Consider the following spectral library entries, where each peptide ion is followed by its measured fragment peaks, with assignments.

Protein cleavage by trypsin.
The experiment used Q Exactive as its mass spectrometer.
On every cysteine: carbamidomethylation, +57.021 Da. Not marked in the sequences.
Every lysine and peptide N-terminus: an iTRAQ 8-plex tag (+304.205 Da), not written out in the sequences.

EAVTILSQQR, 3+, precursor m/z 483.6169
1) (101.07,14) immonium Q
2) (104.05,16)
3) (110.07,100)
4) (127.09,14)
5) (136.08,20)
6) (139.09,28)
7) (141.09,18)
8) (141.10,10)
9) (143.10,24)
10) (145.11,19)
11) (147.11,17)
12) (153.11,26)
13) (157.10,10)
14) (158.09,13) y1-NH3+
15) (161.11,13)
16) (162.09,13)
17) (163.10,16)
18) (165.12,10)
19) (166.10,34)
20) (175.12,49) y1+
21) (187.14,21)
22) (201.18,38)
23) (215.14,10)
24) (219.19,31)
25) (233.10,11)
26) (261.09,16)
27) (286.15,12) y2-NH3+
28) (305.21,20)
29) (323.22,20)
30) (434.25,49) b1+
31) (451.32,24)
32) (505.29,53) b2+
33) (518.27,50) y4+
34) (575.35,15)
35) (604.35,27) b3+
36) (631.35,45) y5+
37) (687.39,22) b4-H2O+
38) (705.41,19) b4+
39) (744.43,10) y6+
40) (845.48,12) y7+
Estimated confidence: firm

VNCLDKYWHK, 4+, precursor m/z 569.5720
1) (110.07,100) immonium H
2) (130.07,32)
3) (133.04,18) immonium C(cam)
4) (136.08,51) immonium Y
5) (139.09,17)
6) (141.09,22)
7) (141.10,25)
8) (143.10,56)
9) (145.10,29)
10) (145.11,34)
11) (147.11,40)
12) (153.11,31)
13) (159.09,80) immonium W
14) (161.11,22)
15) (165.12,19)
16) (166.10,21)
17) (174.13,16)
18) (175.12,37)
19) (188.11,22)
20) (201.18,74)
21) (203.18,32)
22) (205.19,20)
23) (219.19,61)
24) (221.19,24)
25) (259.09,48)
26) (261.10,86)
27) (294.69,37) y2++
28) (305.21,67) cleaved tag
29) (323.22,19)
30) (404.28,69) b1+
31) (418.29,77)
32) (451.31,91) y1+
33) (517.36,22)
34) (518.31,22) b2+
35) (588.39,42) y2+
36) (614.40,17)
37) (669.88,17) b6++
38) (839.49,17)
39) (878.56,29)
40) (906.46,16) b5+
Estimated confidence: firm